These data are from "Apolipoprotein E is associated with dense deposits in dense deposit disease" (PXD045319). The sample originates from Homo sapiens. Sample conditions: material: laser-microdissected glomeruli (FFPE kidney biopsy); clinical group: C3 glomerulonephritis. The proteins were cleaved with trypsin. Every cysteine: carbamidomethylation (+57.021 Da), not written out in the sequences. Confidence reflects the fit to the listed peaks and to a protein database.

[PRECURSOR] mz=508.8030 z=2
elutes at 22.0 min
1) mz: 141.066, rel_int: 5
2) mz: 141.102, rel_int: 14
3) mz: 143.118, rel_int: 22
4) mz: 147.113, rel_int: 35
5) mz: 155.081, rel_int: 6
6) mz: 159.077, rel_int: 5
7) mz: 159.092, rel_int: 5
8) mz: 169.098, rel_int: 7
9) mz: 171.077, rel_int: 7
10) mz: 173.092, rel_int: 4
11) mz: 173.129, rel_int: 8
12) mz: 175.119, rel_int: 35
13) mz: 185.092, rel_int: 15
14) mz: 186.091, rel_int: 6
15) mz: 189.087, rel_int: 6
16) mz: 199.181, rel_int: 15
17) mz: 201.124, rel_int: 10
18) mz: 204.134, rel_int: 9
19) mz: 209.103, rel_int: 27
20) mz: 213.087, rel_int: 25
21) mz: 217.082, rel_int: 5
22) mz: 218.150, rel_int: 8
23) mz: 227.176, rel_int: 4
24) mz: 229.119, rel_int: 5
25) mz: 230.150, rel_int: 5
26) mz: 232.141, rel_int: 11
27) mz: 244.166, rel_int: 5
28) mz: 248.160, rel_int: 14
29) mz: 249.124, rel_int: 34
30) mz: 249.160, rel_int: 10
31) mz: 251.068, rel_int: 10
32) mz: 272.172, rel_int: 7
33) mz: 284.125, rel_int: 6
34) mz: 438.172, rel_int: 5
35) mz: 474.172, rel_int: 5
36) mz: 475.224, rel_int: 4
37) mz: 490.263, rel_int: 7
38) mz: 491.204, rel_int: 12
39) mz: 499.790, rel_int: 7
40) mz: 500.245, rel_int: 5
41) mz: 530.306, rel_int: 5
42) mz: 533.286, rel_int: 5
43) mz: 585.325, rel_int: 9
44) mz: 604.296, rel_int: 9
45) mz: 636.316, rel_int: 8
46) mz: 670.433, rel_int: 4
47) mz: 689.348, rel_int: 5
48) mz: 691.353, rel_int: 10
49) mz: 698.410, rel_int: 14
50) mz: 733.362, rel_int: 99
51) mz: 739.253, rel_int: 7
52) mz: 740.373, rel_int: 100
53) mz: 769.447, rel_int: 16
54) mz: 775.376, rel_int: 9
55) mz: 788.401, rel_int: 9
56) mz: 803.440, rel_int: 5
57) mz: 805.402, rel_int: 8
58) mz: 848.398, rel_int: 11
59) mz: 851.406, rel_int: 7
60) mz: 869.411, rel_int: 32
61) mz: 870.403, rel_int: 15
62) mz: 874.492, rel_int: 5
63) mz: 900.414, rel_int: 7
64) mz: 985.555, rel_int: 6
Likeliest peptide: K[+14.0157]ALEELATK [40%]
Interpreted peaks: 147.113 (y1), 230.150 (y2-H2O), 248.160 (y2), 585.325 (b5), 698.410 (b6), 769.447 (b7), 874.492 (y8)